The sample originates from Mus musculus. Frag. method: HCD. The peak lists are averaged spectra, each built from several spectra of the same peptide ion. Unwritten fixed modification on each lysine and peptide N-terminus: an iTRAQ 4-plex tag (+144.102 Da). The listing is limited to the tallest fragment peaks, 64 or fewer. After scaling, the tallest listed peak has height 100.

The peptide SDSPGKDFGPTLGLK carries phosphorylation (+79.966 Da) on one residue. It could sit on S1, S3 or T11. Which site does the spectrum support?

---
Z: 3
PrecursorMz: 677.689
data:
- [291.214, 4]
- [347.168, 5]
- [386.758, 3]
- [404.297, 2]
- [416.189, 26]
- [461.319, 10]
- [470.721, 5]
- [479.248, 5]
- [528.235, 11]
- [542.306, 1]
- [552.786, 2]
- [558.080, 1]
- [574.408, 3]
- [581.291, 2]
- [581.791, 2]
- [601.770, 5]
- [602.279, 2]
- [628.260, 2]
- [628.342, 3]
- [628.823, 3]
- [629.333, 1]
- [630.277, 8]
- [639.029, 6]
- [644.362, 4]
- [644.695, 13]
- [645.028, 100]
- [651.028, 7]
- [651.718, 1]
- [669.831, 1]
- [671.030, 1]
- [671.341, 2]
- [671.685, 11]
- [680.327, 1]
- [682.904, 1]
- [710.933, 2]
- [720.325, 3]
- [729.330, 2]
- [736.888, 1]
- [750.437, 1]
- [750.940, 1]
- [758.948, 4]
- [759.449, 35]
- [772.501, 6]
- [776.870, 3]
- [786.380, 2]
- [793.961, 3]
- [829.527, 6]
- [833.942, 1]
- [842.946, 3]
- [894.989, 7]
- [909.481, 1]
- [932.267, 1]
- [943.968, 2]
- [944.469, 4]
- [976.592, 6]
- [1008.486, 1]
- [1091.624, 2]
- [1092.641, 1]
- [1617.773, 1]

There is a fit between b2 at 347.168 and y13^2 at 842.946 and S3, and none between b2 at 347.168 and y13^2 at 842.946 and S1. A modification at S3 accounts for b7^2 at 528.235, b9^2 at 630.277 and y12^2 at 759.449, whereas one at T11 does not. S3 carries the modification: SDS(+79.97)PGKDFGPTLGLK.

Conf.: 99%
Matched peaks: 291.21 is y1 | 347.17 is b2 | 386.76 is y6^2 | 404.30 is y2 | 416.19 is b3-H3PO4 | 461.32 is y3 | 470.72 is b6^2 | 479.25 is b7-H3PO4^2 | 528.24 is b7^2 | 542.31 is int(PGKD) | 552.79 is b8-H3PO4^2 | 574.41 is y4 | 581.29 is b9-H3PO4^2 | 581.79 is b9-H3PO4^2 isotope | 601.77 is b8^2 | 602.28 is b8^2 isotope | 630.28 is b9^2 | 645.03 is p-H3PO4^3 | 671.69 is p-H2O^3 | 720.33 is b11-H2O^2 | 729.33 is b11^2 | 736.89 is b12-H3PO4^2 | 750.44 is y12-H2O^2 | 750.94 is y12-NH3^2 | 759.45 is y12^2 | 772.50 is y6 | 776.87 is b12-H2O^2 | 793.96 is y13-H3PO4^2 | 829.53 is y7 | 833.94 is y13-H2O^2 | 842.95 is y13^2 | 976.59 is y8 | 1091.62 is y9 | 1092.64 is y9 isotope